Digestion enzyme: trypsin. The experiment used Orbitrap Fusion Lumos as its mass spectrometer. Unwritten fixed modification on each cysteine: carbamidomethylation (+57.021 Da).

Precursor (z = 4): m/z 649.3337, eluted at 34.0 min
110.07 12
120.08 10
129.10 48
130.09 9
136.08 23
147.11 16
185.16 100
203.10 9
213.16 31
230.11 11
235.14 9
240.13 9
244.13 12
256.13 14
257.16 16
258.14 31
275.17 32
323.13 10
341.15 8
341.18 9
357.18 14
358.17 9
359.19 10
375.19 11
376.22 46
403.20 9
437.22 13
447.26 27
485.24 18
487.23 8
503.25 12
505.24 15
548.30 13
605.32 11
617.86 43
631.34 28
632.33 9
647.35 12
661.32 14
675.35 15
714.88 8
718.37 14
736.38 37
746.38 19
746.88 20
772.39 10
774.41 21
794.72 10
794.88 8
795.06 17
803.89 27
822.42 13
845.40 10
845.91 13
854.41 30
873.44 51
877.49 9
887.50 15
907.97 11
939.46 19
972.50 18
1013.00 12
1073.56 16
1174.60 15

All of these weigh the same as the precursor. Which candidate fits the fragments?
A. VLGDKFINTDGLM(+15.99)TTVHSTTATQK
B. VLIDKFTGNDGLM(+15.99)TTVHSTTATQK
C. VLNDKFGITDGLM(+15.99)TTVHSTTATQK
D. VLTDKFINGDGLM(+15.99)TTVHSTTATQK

C; VLNDKFGITDGLM(+15.99)TTVHSTTATQK. b and y ions matched in the spectrum: 18 for A, 16 for B, 22 for C and 16 for D.

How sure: 99%
Peak labels:
mz,ion
110.07,immonium H
120.08,immonium F
129.10,y1-H2O
130.09,y1-NH3
147.11,y1
185.16,a2
203.10,int. TT
213.16,b2
230.11,int. TQ
244.13,int. DK
257.16,y2-H2O
258.14,y2-NH3
275.17,y2
358.17,int. NDK
359.19,y3-NH3
375.19,int. TTAT
376.22,y3
437.22,y8^2
447.26,y4
505.24,int. NDKF
548.30,y5
631.34,y6-H2O
661.32,y12^2
718.37,y20^3
736.38,y7
746.38,y14^2
746.88,y14^2 isotope
774.41,b7
794.72,y22^3
794.88,y15-H2O^2
795.06,y22^3 isotope
803.89,y15^2
822.42,y16-CH4SO^2
845.40,y16-H2O^2
845.91,y16-H2O^2 isotope
854.41,y16^2
873.44,y8
887.50,b8
939.46,y18^2
972.50,y9
1013.00,y19^2
1073.56,y10
1174.60,y11